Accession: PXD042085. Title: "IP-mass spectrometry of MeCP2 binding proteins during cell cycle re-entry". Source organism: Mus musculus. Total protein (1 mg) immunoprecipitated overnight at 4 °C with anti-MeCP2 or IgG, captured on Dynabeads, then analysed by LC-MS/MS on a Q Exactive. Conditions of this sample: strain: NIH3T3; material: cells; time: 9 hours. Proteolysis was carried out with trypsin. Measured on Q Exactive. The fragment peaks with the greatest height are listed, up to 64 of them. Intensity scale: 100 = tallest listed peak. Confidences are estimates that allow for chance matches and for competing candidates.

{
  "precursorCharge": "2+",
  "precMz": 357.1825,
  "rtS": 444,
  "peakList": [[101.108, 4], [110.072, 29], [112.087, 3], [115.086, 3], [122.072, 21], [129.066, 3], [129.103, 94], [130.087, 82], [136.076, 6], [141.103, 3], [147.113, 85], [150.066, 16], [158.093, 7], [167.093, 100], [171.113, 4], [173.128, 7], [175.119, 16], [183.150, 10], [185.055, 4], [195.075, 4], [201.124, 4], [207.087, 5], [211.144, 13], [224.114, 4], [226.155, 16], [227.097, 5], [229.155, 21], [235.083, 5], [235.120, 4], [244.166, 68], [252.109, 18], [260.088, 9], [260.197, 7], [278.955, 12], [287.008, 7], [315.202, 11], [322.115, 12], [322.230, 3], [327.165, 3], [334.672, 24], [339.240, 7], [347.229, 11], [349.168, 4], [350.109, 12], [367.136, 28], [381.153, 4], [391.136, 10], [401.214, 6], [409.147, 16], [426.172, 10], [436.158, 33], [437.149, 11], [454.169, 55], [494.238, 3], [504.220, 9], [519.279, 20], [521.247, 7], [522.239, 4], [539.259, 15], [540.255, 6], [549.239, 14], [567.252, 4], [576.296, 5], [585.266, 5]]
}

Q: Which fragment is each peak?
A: 147.113: y1 +K | 260.197: y2 +I | 519.279: y5 +GSD | 576.296: y6 +G | 252.109: b3 +HGG | 454.169: b5 +SD | 567.252: b6 +I | 129.103: y1-H2O | 130.087: y1-NH3 | 436.158: b5-H2O | 549.239: b6-H2O | 167.093: a2 | 224.114: a3 | 426.172: a5 | 539.259: a6 | 260.088: internal GSD | 101.108: imm K | 110.072: imm H

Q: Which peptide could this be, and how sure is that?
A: HGGSDIK
Certainty: fairly confident, 90%

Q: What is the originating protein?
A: Dedicator of cytokinesis protein 10 (Dock10, Q8BZN6), residues 828 to 834.

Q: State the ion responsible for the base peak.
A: Ion: a2. m/z: 167.093. Corresponds to the first 2 residues (HG), charge 1+, minus CO.

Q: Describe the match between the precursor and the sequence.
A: The calculated m/z equals 357.1825; accordingly, the error equals +0.1 ppm.

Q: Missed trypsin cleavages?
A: Zero.